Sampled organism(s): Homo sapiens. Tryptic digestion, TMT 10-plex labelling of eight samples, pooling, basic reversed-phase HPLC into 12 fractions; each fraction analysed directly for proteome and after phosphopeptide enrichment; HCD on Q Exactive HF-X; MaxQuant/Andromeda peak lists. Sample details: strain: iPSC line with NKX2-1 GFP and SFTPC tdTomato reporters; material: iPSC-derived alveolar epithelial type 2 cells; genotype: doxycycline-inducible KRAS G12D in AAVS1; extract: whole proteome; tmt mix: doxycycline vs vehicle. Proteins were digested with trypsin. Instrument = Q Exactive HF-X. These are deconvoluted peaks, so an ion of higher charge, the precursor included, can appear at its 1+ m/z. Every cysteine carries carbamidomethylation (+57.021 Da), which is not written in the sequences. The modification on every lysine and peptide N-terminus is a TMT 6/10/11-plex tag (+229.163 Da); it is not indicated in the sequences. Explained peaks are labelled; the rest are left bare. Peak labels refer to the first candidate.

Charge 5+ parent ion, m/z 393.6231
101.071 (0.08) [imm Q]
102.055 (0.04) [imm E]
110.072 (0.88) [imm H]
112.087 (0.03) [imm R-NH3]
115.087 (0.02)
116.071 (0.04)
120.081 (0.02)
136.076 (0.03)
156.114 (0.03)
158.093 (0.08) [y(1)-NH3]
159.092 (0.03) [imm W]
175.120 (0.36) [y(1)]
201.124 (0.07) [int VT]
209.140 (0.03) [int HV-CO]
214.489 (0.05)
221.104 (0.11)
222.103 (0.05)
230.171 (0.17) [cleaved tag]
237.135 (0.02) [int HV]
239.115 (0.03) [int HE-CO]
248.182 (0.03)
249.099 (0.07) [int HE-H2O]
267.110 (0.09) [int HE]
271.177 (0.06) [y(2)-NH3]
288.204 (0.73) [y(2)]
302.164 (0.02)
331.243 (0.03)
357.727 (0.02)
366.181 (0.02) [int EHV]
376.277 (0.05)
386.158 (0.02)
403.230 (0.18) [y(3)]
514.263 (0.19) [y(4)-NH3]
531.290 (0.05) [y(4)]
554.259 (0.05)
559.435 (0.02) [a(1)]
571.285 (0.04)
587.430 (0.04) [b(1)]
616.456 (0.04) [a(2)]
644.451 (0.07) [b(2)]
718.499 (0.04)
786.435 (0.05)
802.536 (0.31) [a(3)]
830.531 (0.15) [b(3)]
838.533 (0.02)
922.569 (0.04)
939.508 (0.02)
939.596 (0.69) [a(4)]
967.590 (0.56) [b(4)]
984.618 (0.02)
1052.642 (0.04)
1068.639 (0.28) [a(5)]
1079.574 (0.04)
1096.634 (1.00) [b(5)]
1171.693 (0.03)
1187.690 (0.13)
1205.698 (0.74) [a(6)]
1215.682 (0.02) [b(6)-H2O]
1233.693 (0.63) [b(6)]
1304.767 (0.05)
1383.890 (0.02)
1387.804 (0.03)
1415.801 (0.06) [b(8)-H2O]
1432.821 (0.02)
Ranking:
#1 KGWHEHVTQDLR (confidence 0.99)
Modifications: only the fixed ones
Calculated monoisotopic mass: 1963.0794 Da
Precursor mass error: -0.1 ppm
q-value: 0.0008
Protein match: CREB-binding protein (CREBBP, Q92793)
Position in protein: 590-601
Precursor neutral mass: 1963.079 Da
Residues whose order the peaks leave open: V7-T8